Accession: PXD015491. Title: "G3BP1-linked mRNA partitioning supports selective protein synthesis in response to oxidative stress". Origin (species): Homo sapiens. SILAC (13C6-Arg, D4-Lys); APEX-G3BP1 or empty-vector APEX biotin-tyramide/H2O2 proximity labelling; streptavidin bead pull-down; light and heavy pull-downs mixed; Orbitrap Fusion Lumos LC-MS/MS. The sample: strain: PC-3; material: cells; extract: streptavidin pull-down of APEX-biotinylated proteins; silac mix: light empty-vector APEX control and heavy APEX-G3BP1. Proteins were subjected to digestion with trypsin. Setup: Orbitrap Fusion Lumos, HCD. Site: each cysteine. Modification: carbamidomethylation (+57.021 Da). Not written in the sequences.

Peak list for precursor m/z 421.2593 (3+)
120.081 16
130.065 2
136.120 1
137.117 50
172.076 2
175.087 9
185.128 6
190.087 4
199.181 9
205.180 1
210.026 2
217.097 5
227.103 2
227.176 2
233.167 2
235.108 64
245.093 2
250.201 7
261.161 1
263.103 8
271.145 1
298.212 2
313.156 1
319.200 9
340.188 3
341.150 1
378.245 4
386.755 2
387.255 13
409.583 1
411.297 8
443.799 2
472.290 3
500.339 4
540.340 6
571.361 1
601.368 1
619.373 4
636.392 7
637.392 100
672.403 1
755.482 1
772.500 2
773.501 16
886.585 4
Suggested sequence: DFLLK(+8.01)PELLR(+10.01), probability 99%
PTMs: a heavy SILAC label on K5 and a heavy SILAC label on R10
Formula: C47[13C]12H98N8[15N]6O15
Calculated monoisotopic mass: 1260.7561 Da
Precursor error: -0.0 ppm
Intensity explained: 73%
Cleavages seen: 8 of 9
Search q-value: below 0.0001
Observed mass: 1260.756 Da
Marked peaks:
y5	637.392
a2	235.108
y6	773.501
imm F	120.081
y6++	387.255
internal LL-CO	199.181
y5++	319.200
b2	263.103
y3	411.297
internal LK(+8.01)	250.201
y1	185.128
y4	540.340
y8++	500.339
y7	886.585
internal PEL	340.188
b2-H2O	245.093
internal FL-CO	233.167
internal PE	227.103
y2	298.212
internal LL	227.176
y7++	443.799
internal FL	261.161